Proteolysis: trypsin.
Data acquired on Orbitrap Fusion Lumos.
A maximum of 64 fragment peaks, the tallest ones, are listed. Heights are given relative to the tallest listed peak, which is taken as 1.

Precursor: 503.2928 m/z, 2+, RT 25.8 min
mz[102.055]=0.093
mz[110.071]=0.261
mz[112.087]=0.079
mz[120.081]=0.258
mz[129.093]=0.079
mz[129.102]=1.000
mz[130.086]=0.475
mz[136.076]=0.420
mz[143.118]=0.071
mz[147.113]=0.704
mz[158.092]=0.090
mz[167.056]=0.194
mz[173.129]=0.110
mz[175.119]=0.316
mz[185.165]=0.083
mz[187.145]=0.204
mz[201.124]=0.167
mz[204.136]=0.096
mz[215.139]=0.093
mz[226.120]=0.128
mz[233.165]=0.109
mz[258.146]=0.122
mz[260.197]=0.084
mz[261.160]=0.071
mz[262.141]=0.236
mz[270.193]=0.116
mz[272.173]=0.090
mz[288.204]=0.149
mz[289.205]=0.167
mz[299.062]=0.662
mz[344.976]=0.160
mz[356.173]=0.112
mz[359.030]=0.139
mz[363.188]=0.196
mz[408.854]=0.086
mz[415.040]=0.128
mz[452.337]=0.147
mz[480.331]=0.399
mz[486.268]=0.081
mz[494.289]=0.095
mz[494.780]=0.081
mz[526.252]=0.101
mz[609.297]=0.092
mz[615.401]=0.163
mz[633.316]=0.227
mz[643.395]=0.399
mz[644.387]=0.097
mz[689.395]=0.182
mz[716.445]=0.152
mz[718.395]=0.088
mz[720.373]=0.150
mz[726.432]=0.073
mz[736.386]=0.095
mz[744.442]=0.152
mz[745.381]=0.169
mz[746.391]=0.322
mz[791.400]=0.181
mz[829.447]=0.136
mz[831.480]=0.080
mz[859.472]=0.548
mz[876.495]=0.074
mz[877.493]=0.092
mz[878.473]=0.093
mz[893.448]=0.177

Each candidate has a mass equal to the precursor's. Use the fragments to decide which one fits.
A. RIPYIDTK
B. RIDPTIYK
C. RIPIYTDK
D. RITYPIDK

The answer is C, RIPIYTDK. The counts of b and y ions that match are 6 for A, 4 for B, 10 for C and 6 for D.

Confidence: 98%
Fragment annotation: 112.087 -> R-NH3 immonium, 129.102 -> y1-H2O, 130.086 -> y1-NH3, 136.076 -> Y immonium, 147.113 -> y1, 262.141 -> y2, 270.193 -> b2, 363.188 -> y3, 452.337 -> a4, 480.331 -> b4, 494.289 -> prec-H2O²⁺, 494.780 -> prec-NH3²⁺, 526.252 -> y4, 615.401 -> a5, 643.395 -> b5, 716.445 -> a6, 726.432 -> b6-H2O, 736.386 -> y6, 744.442 -> b6, 831.480 -> a7, 859.472 -> b7